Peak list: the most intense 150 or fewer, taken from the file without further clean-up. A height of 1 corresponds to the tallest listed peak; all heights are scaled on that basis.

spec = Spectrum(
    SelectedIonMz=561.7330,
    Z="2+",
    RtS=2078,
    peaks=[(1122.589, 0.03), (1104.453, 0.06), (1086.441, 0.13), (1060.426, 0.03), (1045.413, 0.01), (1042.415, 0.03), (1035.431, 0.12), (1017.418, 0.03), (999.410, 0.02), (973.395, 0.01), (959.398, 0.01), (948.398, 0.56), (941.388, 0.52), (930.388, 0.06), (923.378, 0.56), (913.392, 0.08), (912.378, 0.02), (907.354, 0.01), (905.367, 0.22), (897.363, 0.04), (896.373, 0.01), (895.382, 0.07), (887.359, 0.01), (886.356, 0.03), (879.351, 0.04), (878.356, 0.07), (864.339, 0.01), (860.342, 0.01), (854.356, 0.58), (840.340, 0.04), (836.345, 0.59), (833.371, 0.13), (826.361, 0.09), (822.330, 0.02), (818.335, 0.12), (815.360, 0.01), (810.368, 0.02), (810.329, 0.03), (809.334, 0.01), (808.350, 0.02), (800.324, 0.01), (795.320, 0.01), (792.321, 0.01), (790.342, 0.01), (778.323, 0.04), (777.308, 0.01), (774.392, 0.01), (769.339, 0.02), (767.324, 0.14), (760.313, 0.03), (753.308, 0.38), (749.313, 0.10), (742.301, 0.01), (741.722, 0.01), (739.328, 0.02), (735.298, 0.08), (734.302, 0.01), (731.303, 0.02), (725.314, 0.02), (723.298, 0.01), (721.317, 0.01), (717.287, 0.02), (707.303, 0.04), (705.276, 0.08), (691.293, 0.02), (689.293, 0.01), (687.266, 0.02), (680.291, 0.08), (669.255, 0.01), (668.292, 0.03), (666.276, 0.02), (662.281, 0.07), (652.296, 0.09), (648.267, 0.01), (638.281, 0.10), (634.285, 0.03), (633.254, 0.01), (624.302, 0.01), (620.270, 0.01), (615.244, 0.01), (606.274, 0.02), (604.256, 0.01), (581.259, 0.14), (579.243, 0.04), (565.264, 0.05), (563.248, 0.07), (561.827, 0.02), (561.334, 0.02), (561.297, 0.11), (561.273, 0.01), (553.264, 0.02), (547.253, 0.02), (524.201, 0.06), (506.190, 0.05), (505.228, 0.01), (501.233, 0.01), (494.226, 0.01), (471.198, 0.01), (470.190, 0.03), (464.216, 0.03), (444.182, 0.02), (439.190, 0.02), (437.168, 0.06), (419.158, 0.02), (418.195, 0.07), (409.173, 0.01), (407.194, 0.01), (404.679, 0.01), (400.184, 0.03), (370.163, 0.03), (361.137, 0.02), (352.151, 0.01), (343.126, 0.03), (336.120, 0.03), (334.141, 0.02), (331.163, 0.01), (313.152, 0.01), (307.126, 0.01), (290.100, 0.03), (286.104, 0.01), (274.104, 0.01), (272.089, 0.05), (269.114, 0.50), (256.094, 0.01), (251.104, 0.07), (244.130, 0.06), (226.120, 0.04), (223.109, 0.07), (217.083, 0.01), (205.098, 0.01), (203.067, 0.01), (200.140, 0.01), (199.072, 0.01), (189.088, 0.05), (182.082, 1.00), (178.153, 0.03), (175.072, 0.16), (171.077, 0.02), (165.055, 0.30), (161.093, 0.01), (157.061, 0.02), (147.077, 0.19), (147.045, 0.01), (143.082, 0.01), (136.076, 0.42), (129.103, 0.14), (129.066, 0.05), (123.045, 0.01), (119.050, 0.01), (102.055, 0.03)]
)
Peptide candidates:
* SSDKYGDTSY: 0.99
Mods: none
Elemental formula: C47H67N11O21
Bonds covered: 9 of 9
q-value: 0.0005
Observed mass: 1121.451 Da
Marked peaks:
| m/z | ion |
|---|---|
| 136.076 | imm(Y) |
| 147.077 | a2 |
| 157.061 | b2-H2O |
| 161.093 | internal TS-CO |
| 171.077 | internal TS-H2O |
| 175.072 | b2 |
| 182.082 | y1 |
| 189.088 | internal TS |
| 199.072 | internal DT-H2O |
| 203.067 | internal SD |
| 217.083 | internal DT |
| 244.130 | internal DK |
| 251.104 | y2-H2O |
| 256.094 | internal GDT-H2O |
| 269.114 | y2 |
| 272.089 | b3-H2O |
| 274.104 | internal GDT |
| 290.100 | b3 |
| 313.152 | internal SDK-H2O |
| 331.163 | internal SDK |
| 336.120 | internal YGD |
| 352.151 | y3-H2O |
| 361.137 | internal GDTS |
| 370.163 | y3 |
| 400.184 | b4-H2O |
| 407.194 | internal DKY |
| 418.195 | b4 |
| 437.168 | internal YGDT |
| 464.216 | internal DKYG |
| 494.226 | internal SDKY |
| 524.201 | y5-H2O |
| 553.264 | a5 |
| 581.259 | b5 |
| 620.270 | b6-H2O |
| 638.281 | b6 |
| 687.266 | y6-H2O |
| 705.276 | y6 |
| 725.314 | a7 |
| 735.298 | b7-H2O |
| 753.308 | b7 |
| 815.360 | y7-H2O |
| 826.361 | a8 |
| 833.371 | y7 |
| 836.345 | b8-H2O |
| 854.356 | b8 |
| 913.392 | a9 |
| 923.378 | b9-H2O |
| 930.388 | y8-H2O |
| 941.388 | b9 |
| 948.398 | y8 |
| 1017.418 | y9-H2O |
| 1035.431 | y9 |

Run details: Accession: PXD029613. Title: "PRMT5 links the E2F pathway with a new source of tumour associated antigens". The sample was prepared from Homo sapiens. Conditions of this sample: strain: HCT116; material: colon cancer cells. The workflow contained no protease digestion step. Which instrument? Orbitrap Fusion Lumos.